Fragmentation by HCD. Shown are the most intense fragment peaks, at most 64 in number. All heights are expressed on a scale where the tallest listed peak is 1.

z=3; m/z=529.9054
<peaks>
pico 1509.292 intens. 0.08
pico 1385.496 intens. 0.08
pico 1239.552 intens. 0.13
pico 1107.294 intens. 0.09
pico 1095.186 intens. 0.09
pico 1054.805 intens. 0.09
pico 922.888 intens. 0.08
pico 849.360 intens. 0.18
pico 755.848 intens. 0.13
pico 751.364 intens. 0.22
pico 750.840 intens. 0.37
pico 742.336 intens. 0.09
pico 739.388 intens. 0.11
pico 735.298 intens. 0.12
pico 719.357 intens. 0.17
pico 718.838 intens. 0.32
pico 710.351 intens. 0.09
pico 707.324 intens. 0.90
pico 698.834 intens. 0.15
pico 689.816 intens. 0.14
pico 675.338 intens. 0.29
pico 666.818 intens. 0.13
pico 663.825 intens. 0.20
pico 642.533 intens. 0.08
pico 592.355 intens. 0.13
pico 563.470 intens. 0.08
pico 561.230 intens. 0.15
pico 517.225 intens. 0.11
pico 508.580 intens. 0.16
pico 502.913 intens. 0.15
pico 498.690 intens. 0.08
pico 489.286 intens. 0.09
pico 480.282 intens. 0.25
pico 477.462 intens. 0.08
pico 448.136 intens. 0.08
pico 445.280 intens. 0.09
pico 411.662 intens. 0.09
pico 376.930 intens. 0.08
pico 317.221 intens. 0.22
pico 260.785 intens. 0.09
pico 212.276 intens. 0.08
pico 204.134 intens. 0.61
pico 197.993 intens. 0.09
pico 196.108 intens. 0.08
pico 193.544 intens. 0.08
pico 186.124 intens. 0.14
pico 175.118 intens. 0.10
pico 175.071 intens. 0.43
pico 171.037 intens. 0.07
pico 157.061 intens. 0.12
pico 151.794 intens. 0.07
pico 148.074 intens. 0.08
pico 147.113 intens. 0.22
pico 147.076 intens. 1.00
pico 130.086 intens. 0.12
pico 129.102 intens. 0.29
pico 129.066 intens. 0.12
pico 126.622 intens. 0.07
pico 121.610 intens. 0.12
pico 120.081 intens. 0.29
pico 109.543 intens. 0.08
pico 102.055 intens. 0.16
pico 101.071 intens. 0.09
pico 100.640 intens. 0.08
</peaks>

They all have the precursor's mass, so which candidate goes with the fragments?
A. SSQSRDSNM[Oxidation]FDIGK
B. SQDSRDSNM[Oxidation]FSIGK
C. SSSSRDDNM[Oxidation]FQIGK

Answer C: SSSSRDDNM[Oxidation]FQIGK. The b and y ion matches total 6 for A, 4 for B and 11 for C.

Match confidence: 99%
Explained peaks:
147.076 → a2
707.324 → y12++
204.134 → y2
175.071 → b2
750.840 → y13++
129.102 → y1-H2O
120.081 → imm. F
317.221 → y3
147.113 → y1
508.580 → precursor-CH4SO+++
186.124 → y2-H2O
592.355 → y5
157.061 → b2-H2O
130.086 → y1-NH3
735.298 → b7
739.388 → y6
445.280 → y4
742.336 → y13-NH3++
101.071 → imm. Q
498.690 → b9++